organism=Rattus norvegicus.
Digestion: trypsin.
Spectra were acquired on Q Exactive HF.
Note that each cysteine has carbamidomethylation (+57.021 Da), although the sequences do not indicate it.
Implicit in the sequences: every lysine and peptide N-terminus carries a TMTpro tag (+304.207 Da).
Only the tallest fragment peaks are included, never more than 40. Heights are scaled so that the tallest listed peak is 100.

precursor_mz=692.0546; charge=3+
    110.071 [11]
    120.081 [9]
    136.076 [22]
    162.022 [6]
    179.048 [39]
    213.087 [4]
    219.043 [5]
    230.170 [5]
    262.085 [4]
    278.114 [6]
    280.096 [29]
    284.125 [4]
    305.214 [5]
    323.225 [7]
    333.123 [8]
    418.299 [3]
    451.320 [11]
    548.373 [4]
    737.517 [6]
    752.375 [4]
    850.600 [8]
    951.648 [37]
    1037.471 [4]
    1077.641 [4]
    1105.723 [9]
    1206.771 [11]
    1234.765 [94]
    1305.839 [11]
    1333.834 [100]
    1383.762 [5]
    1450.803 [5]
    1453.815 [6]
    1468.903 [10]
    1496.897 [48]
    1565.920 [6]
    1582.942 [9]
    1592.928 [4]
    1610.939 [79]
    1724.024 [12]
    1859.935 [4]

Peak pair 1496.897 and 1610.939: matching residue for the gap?
Here the gap is 114.042, a match for asparagine (N) with its residue mass of 114.043.

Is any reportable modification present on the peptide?
The answer is no.

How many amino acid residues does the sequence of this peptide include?
13 amino acid residues.

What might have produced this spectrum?
KLTPGEVYNLATC
Confidence: 0.99

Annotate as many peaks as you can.
136.076 Y immonium, 179.048 y1+, 262.085 y2-H2O+, 278.114 int. YN, 280.096 y2+, 284.125 int. PGE, 305.214 cleaved tag, 333.123 y3-H2O+, 737.517 b1+, 850.600 b2+, 951.648 b3+, 1105.723 b5+, 1206.771 a6+, 1234.765 b6+, 1305.839 a7+, 1333.834 b7+, 1468.903 a8+, 1496.897 b8+, 1582.942 a9+, 1592.928 b9-H2O+, 1610.939 b9+, 1724.024 b10+

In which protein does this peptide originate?
Neuronal pentraxin-1 (Nptx1, P47971), residues 385 to 397.

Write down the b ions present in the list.
b1, b2, b3, b5, b6, b7, b8, b9 and b10.

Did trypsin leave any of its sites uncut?
Yes: after K1 (1 in all).